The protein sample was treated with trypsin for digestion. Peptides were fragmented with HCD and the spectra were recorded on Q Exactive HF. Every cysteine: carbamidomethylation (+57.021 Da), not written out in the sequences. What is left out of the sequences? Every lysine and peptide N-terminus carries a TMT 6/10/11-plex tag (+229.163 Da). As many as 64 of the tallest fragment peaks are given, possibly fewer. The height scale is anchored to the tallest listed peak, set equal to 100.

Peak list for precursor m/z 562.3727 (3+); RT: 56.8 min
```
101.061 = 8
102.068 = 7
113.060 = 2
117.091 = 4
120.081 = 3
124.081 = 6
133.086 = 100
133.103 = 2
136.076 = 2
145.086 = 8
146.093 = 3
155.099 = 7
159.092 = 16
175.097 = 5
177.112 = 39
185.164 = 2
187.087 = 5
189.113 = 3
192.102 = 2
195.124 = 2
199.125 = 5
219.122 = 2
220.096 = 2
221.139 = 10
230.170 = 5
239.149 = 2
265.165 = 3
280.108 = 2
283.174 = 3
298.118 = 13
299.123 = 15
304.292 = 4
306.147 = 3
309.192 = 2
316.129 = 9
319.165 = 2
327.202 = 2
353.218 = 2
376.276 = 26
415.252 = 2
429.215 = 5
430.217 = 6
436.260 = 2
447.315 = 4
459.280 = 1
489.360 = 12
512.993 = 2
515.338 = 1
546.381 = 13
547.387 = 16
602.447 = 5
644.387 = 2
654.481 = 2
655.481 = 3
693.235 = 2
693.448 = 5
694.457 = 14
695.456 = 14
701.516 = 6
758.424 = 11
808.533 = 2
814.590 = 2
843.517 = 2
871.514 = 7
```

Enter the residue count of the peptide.
The peptide has 11 residues.

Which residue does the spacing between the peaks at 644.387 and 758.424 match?
The spacing comes out at 114.037. That corresponds to asparagine (N), residue mass 114.043.

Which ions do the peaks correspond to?
376.276 y1 | 489.360 y2 | 602.447 y3 | 701.516 y4 | 814.590 y5 | 515.338 b3 | 644.387 b4 | 758.424 b5 | 871.514 b6 | 843.517 a6 | 230.170 tag ion

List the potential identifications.
TALENLIVLLK
Certainty: high, 99%

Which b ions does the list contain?
b3, b4, b5 and b6.

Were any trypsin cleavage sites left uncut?
None present.

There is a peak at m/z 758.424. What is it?
Peak m/z 758.424 -> b5: the first 5 residues (TALEN), charge 1+.

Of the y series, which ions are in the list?
y1, y2, y3, y4 and y5.